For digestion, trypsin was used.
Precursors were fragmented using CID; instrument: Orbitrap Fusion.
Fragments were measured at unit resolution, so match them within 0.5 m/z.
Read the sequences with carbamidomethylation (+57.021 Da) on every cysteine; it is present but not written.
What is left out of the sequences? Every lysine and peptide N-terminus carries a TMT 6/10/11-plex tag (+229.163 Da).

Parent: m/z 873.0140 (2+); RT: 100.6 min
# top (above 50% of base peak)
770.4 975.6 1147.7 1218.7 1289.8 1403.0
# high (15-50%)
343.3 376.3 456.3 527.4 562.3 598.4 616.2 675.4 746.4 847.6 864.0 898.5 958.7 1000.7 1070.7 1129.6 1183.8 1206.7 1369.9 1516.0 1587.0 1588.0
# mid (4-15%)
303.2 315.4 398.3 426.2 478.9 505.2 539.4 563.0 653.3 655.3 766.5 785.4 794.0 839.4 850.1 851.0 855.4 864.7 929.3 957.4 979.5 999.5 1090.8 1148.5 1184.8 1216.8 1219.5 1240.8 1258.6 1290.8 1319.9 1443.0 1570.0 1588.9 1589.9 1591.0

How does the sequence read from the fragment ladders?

From precursor m/z 873.0140 and charge 2+, the neutral mass comes to 1744.013 Da.

The y series is read from the C-terminus and starts from water plus a proton (19.018):
y1 376.3: +357.3 = K(+229.16)
y2 505.2: +128.9 = E
y3 562.3: +57.1 = G
y4 675.4: +113.1 = L/I
y5 746.4: +71.0 = A
y6 847.6: +101.2 = T
y7 975.6: +128.0 = Q
y8 1090.8: +115.2 = D
y9 1147.7: +56.9 = G
y10 1218.7: +71.0 = A
y11 1289.8: +71.1 = A
y12 1403.0: +113.2 = L/I
How far from the last y ion to MH+? 342.0 = L/I with the terminal +229.16

b-ion series, N-terminus onward, starting at 1.007 (a proton):
b1 343.3: +342.3 = L/I with the terminal +229.16
b2 456.3: +113.0 = L/I
b3 527.4: +71.1 = A
b4 598.4: +71.0 = A
b5 655.3: +56.9 = G
b6 770.4: +115.1 = D
b7 898.5: +128.1 = Q
b8 999.5: +101.0 = T
b9 1070.7: +71.2 = A
b10 1183.8: +113.1 = L/I
b11 1240.8: +57.0 = G
b12 1369.9: +129.1 = E
Gap between the last b ion and the whole peptide (MH+, less water): 357.1 = K(+229.16)

Peptide matched to the spectrum: ILAAGDQTALGEK, computed mass 1744.014 Da. These steps cannot tell L from I.

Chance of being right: 99%
Peak labels:
315.4	a1
343.3	b1
376.3	y1
456.3	b2
505.2	y2
527.4	b3
562.3	y3
598.4	b4
655.3	b5
675.4	y4
746.4	y5
770.4	b6
847.6	y6
864.0	precursor-18^2+
898.5	b7
958.7	y7-17
975.6	y7
999.5	b8
1070.7	b9
1090.8	y8
1129.6	y9-18
1147.7	y9
1148.5	y9 iso1
1183.8	b10
1184.8	b10 iso1
1218.7	y10
1240.8	b11
1289.8	y11
1290.8	y11 iso1
1369.9	b12
1403.0	y12